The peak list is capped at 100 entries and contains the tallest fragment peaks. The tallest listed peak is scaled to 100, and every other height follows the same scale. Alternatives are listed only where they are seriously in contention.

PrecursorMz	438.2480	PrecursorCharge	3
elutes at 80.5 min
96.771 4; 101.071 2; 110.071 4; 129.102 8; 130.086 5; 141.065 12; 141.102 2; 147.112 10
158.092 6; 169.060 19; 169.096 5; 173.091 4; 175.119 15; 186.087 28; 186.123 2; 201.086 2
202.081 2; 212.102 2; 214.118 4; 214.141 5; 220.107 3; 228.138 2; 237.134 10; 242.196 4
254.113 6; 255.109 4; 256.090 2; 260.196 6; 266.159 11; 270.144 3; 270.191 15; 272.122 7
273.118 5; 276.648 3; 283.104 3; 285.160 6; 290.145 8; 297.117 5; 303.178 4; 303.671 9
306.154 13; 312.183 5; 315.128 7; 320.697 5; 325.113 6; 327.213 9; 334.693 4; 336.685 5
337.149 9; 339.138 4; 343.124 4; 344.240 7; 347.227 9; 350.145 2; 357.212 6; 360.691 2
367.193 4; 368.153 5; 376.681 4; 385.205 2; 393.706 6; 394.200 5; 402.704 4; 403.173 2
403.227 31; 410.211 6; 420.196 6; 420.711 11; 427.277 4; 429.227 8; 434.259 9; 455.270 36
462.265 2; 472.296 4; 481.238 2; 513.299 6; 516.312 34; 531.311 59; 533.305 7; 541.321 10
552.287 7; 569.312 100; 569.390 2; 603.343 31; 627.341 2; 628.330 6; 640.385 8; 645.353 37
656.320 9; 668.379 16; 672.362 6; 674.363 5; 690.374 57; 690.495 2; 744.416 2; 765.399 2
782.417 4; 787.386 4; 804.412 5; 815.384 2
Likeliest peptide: RIGQNVNPSSIK
Assignment confidence: 99%
Competing matches: none in contention
Formula: C55H97N19O18
Monoisotopic mass: 1311.7259 Da
Mass error: -2.8 ppm
Matched intensity: 45%
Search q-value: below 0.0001
Residues whose order the peaks leave open: R1-I2
Peak assignments: 101.071 -> immonium Q, 129.102 -> y1-H2O, 130.086 -> y1-NH3, 147.112 -> y1, 228.138 -> b4++, 242.196 -> a2, 254.113 -> int PSS-H2O, 260.196 -> y2, 266.159 -> y5++, 270.191 -> b2, 272.122 -> int PSS, 276.648 -> b5-NH3++, 285.160 -> b5++, 327.213 -> b3, 334.693 -> b6++, 347.227 -> y3, 385.205 -> int PSSI, 427.277 -> a4, 434.259 -> y4, 455.270 -> b4, 513.299 -> y5-H2O, 531.311 -> y5, 541.321 -> a5, 552.287 -> b5-NH3, 569.312 -> b5, 627.341 -> y6-H2O, 628.330 -> y6-NH3, 640.385 -> a6, 645.353 -> y6, 668.379 -> b6, 744.416 -> y7, 765.399 -> b7-NH3, 782.417 -> b7
Likely interfering peptide: ANSSLLDR (2+), giving 175.119 -> y1, 186.087 -> b2, 273.118 -> b3, 290.145 -> y2, 403.227 -> y3, 516.312 -> y4, 603.343 -> y5, 690.374 -> y6, 804.412 -> y7

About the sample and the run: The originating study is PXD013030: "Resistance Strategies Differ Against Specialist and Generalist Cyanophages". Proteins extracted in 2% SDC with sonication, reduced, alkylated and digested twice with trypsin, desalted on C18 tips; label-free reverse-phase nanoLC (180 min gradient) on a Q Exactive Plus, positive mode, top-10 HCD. Sample conditions: organism: Synechococcus; treatment: cyanophage infection. The proteins underwent trypsin digestion. Fragmentation technique: HCD.